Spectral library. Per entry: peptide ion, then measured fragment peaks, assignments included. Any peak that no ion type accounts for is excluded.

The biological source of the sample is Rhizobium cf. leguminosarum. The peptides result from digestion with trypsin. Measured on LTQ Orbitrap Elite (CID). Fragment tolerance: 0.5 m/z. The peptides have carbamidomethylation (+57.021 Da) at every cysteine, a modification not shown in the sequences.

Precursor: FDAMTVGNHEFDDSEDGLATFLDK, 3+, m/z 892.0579
334.0, 27 [b3]
522.2, 29 [y4]
623.2, 42 [y5]
694.3, 84 [y6]
695.2, 49 [y6 13C]
807.3, 34 [y7]
839.3, 27 [b15-H2O^2+]
848.2, 35 [b15^2+]
864.4, 59 [y8]
865.4, 40 [y8 13C]
976.9, 36 [y17^2+]
979.5, 99 [y9]
980.5, 60 [y9 13C]
991.3, 46 [b18^2+]
1005.9, 100 [y18^2+]
1026.3, 28 [b19^2+]
1055.3, 76 [y19^2+]
1068.4, 30 [b20-NH3^2+ or b20-H2O^2+]
1105.5, 84 [y20^2+]
1195.5, 24 [y11]
1206.6, 34 [y22^2+]
1207.4, 75 [b22^2+]
1265.0, 30 [b23^2+]
Match confidence: 0.99

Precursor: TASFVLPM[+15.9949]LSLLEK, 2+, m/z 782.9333
488.1, 9 [b5-H2O]
506.2, 6 [b5]
601.2, 29 [b6-H2O]
619.2, 14 [b6]
653.3, 8 [y11^2+]
696.8, 10 [y12^2+]
773.9, 8 [prec-H2O^2+]
946.4, 100 [y8]
947.3, 9 [y8 13C]
1059.5, 52 [y9]
1060.4, 9 [y9 13C]
1158.6, 16 [y10]
1289.7, 6 [b12]
Match confidence: 0.99

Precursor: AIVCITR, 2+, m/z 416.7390
156.9, 23 [y1-H2O or a2]
174.8, 4 [y1]
184.9, 27 [b2]
276.0, 9 [y2]
284.0, 13 [b3]
324.5, 75 [y5^2+]
381.1, 3 [y6^2+]
389.0, 8 [y3]
407.6, 6 [prec-H2O^2+]
549.2, 42 [y4]
550.1, 7 [y4 13C]
557.2, 4 [b5]
631.3, 14 [y5-NH3]
648.2, 100 [y5]
649.2, 26 [y5 13C]
658.3, 4 [b6]
Match confidence: 0.99

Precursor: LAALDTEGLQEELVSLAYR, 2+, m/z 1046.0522
409.0, 27 [y3]
522.2, 18 [y4]
609.2, 100 [y5]
610.2, 25 [y5 13C]
708.3, 37 [y6]
709.3, 13 [y6 13C]
821.4, 24 [y7]
822.3, 12 [y7 13C]
884.2, 14 [b9]
950.5, 25 [y8]
1012.4, 12 [b10]
1079.5, 44 [y9]
1080.4, 23 [y9 13C]
1141.5, 13 [b11]
1207.5, 62 [y10]
1208.5, 27 [y10 13C]
1270.3, 17 [b12]
1320.6, 17 [y11]
1321.5, 13 [y11 13C]
1377.6, 74 [y12]
1378.6, 47 [y12 13C]
1383.6, 21 [b13]
1384.7, 14 [b13 13C]
1482.6, 46 [b14]
1506.6, 22 [y13]
1507.5, 12 [y13 13C]
1607.8, 16 [y14]
1664.7, 17 [b16-H2O]
1682.7, 23 [b16]
1683.8, 20 [b16 13C]
1722.8, 13 [y15]
1753.9, 14 [b17]
Match confidence: 0.99

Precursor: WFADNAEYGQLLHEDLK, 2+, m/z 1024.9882
504.0, 19 [y4]
617.1, 17 [b5-NH3]
641.2, 47 [y5]
642.2, 19 [y5 13C]
754.2, 42 [y6]
765.3, 28 [y13^2+]
834.2, 22 [b7]
858.7, 45 [y15^2+]
867.4, 38 [y7]
868.4, 16 [y7 13C]
895.8, 20 [b15^2+]
951.9, 22 [b16^2+]
980.3, 23 [b8-NH3]
995.4, 17 [y8]
1052.4, 71 [y9]
1053.5, 39 [y9 13C]
1215.5, 100 [y10]
1216.5, 48 [y10 13C]
1344.6, 44 [y11]
1415.6, 33 [y12]
1416.6, 24 [y12 13C]
1529.6, 31 [y13]
1530.6, 24 [y13 13C]
1545.6, 29 [b13]
1674.5, 17 [b14]
1715.8, 18 [y15]
1789.7, 52 [b15]
1790.7, 58 [b15 13C]
Match confidence: 0.99